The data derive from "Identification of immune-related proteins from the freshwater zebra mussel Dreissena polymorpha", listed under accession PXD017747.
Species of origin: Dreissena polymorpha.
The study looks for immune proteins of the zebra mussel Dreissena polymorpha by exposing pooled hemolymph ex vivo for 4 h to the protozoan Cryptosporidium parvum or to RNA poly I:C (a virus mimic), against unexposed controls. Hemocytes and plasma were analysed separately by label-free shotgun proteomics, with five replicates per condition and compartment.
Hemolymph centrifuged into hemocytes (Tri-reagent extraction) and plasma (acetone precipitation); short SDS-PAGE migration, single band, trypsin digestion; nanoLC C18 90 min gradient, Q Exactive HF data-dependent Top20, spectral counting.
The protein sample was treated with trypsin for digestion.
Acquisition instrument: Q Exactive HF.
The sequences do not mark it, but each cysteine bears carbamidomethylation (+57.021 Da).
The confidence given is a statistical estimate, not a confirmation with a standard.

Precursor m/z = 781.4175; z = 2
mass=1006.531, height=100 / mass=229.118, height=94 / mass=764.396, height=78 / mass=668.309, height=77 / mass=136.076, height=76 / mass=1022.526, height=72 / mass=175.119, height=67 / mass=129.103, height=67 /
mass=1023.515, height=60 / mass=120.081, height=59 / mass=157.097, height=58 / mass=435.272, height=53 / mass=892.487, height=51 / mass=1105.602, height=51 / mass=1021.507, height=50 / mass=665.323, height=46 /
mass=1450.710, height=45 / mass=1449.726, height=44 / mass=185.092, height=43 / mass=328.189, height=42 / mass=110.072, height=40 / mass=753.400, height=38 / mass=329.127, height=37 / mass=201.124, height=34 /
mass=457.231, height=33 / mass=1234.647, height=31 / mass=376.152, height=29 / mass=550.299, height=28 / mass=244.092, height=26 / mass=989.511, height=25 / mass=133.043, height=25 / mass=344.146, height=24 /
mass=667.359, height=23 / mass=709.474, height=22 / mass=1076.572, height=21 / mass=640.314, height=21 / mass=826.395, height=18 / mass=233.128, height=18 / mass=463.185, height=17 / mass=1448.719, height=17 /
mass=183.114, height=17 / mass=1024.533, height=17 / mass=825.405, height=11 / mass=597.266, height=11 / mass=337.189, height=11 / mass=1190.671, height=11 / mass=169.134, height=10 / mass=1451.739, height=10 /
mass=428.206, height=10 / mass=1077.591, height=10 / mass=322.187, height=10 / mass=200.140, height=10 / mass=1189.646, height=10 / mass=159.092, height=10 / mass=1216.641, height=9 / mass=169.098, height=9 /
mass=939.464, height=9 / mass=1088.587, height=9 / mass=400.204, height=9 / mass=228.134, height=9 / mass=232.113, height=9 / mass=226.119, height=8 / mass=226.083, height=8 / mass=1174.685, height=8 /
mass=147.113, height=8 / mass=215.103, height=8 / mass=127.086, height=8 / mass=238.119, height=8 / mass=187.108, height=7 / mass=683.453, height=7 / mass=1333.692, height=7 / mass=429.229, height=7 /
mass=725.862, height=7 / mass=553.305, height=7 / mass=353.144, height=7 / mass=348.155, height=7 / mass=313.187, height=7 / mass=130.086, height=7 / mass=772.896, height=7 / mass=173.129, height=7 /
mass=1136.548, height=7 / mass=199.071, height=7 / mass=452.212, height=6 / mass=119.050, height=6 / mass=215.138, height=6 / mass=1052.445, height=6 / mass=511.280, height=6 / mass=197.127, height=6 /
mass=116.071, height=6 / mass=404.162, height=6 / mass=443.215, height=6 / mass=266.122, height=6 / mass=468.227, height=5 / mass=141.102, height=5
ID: LDVEVNKVDDLFR (confidence 99%)
Chemical formula: C69H112N18O23; Error: +3.6 ppm; Matched intensity: 41%; Bonds covered: 11 of 12; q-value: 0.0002
Marked peaks: 120.081 (imm. F) | 175.119 (y1) | 187.108 (int DV-CO) | 201.124 (a2) | 215.103 (int DV) | 229.118 (b2) | 322.187 (y2) | 328.189 (b3) | 344.146 (int DVE) | 435.272 (y3) | 443.215 (int DVEV) | 457.231 (b4) | 550.299 (y4) | 553.305 (y9^2) | 665.323 (y5) | 667.359 (y11^2) | 764.396 (y6) | 772.896 (p-NH3^2) | 892.487 (y7) | 989.511 (y8-NH3) | 1006.531 (y8) | 1088.587 (y9-NH3) | 1105.602 (y9) | 1216.641 (y10-H2O) | 1234.647 (y10)